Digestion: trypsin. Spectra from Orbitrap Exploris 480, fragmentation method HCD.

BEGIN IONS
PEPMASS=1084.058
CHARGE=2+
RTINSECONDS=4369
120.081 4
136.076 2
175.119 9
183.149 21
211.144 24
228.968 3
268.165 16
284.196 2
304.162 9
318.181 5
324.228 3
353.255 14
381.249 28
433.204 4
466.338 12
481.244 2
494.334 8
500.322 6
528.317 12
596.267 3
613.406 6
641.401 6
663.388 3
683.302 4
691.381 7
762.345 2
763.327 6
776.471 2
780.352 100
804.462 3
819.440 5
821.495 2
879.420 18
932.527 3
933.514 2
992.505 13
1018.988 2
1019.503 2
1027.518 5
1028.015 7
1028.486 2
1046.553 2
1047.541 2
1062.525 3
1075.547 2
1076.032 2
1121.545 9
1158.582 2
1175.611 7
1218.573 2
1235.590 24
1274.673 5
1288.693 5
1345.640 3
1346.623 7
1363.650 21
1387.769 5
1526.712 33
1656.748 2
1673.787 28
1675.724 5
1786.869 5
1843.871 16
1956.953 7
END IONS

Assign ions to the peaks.
y6 = 780.352; y12 = 1526.712; y13 = 1673.787; b4 = 381.249; b2 = 211.144; y10 = 1235.590; y11 = 1363.650; a2 = 183.149; y7 = 879.420; int. PIG = 268.165; y15 = 1843.871; a4 = 353.255; y8 = 992.505; a5 = 466.338; int. PIGLF = 528.317; y2 = 304.162; y9 = 1121.545; y1 = 175.119; b5 = 494.334; b10 = 1175.611; y17^2 M+1 = 1028.015; y16 = 1956.953; y11-17 = 1346.623; int. PIGLFY = 691.381; b6 = 641.401; y6-17 = 763.327; a6 = 613.406; b12 = 1387.769; y17^2 = 1027.518; int. GLF = 318.181; y14 = 1786.869; b11 = 1288.693; y5 = 683.302; F immonium = 120.081; y3 = 433.204; b8 = 932.527; b3 = 324.228; b7 = 804.462; y4 = 596.267; y11-18 = 1345.640; a7 = 776.471; precursor-17^2 = 1075.547; y13-17 = 1656.748; b10-17 = 1158.582; y10-17 = 1218.573; int. IGL = 284.196; int. GLFY = 481.244; Y immonium = 136.076; y6-18 = 762.345

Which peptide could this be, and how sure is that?
- IPIGLFYQNELVPSYEER, 99%

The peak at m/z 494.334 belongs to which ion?
At m/z 494.334: b5, corresponding to the first 5 residues (IPIGL), charge 1+.

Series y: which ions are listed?
y1, y2, y3, y4, y5, y6, y7, y8, y9, y10, y11, y12, y13, y14, y15, y16 and y17.

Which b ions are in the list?
b2, b3, b4, b5, b6, b7, b8, b10, b11 and b12.